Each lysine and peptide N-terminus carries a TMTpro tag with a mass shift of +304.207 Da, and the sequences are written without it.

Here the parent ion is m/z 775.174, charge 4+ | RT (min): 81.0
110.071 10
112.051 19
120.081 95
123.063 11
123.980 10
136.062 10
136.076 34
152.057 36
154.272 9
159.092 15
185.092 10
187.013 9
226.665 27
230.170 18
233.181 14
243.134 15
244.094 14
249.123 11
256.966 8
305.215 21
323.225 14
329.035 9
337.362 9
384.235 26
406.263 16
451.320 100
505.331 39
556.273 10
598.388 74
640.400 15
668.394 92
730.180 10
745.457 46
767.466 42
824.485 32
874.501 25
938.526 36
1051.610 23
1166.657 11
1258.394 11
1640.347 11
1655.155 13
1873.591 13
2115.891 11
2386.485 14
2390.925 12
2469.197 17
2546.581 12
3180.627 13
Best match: TVYVGNLNSQTTTADQLLEFFK
Probability: 0.99
Other contenders: none
Modifications: only the fixed ones
Chemical formula: C128[13C]14H223N29[15N]4O43
Monoisotopic mass: 3096.6629 Da
Backbone bonds with an ion: 11 of 21
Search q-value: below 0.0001
Source protein: Splicing regulatory glutamine/lysine-rich protein 1 (SREK1, Q8WXA9)
Location: 67-88
Protein's organism: Homo sapiens
Stretches of unproven order: N8-L18
Peak annotations:
ion	m/z
y1	451.32
imm(F)	120.08
b3	668.39
y2	598.39
y3	745.46
b4	767.47
b2	505.33
b6	938.53
imm(Y)	136.08
b5	824.49
y4	874.50
b7	1051.61
intact tag	305.22
b1	406.26
a3	640.40
internal-LE	243.13
internal-DQ	244.09

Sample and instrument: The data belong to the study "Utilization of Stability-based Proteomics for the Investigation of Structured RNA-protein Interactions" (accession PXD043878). The sample material stems from Homo sapiens. Conditions of this sample: strain: LNCaP; material: nuclear lysate. For digestion, trypsin was used. Acquisition details: instrument Orbitrap Exploris 480, fragmentation HCD.